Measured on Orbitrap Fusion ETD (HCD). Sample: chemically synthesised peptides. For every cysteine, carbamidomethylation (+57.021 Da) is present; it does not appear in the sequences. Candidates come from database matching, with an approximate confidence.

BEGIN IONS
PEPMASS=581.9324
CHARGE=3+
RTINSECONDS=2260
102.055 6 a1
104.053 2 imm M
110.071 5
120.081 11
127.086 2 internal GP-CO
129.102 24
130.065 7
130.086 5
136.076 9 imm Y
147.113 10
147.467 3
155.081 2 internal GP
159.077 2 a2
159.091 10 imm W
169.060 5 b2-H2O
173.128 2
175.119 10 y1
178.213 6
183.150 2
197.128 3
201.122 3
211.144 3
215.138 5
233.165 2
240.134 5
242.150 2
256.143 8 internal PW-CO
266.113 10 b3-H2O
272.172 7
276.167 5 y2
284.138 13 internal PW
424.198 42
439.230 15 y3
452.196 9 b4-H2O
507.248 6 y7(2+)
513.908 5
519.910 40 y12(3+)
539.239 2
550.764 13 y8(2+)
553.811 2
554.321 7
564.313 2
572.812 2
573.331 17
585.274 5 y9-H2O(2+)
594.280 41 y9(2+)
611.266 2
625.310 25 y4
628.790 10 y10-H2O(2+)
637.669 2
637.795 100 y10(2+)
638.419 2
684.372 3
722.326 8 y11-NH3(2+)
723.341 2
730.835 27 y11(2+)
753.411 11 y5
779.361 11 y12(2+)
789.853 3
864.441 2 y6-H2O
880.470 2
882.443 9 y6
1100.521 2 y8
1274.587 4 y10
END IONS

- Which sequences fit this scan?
    EGPWSSSMEKWYTR	99%